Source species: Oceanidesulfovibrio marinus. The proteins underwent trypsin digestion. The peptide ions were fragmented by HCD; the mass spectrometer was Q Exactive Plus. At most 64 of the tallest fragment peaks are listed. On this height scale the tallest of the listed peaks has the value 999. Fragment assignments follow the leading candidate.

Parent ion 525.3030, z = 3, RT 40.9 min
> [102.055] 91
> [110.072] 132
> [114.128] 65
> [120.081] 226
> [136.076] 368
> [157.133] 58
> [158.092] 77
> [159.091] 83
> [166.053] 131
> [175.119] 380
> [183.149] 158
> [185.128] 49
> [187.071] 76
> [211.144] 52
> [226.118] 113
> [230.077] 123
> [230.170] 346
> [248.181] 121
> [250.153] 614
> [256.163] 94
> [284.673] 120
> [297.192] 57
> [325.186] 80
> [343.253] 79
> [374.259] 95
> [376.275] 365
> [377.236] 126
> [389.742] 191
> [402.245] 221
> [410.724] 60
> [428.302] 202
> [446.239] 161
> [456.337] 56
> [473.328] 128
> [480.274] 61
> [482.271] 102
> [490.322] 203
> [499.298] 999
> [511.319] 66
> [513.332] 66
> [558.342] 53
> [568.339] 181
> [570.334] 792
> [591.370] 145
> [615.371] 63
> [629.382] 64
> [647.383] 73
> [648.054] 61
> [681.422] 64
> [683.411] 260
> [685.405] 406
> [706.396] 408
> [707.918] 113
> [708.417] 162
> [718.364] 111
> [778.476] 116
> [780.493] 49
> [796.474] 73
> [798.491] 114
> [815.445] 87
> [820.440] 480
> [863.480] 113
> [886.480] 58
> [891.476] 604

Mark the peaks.
y1 +R 175.12, y4 +GAV 402.25, y5 +P 499.30, y5++ 250.15, y6 +A 570.33, b1 +(tmt)-F 377.24, b2 +L 490.32, b3 +T 591.37, b4 +D 706.40, b5 +N 820.44, b6 +A 891.48, y1-NH3 158.09, y5-NH3 482.27, a6 863.48, int AI-CO 157.13, int AI 185.13, int APG 226.12, int DN 230.08, int PGAV 325.19, imm F 120.08, tag ion 230.17

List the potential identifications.
* (tmt)-FLTDNAIAPGAVR (high)

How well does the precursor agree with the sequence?
The m/z calculates to 525.3015, so the error is +2.8 ppm.

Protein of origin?
Cobalamin biosynthesis protein CbiG (DQK91_13925, A0A6P1ZE18), residues 266 to 278; the same sequence is also encoded elsewhere (other genes: 1).

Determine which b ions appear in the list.
b1, b2, b3, b4, b5 and b6.

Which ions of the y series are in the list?
y1, y4, y5 and y6.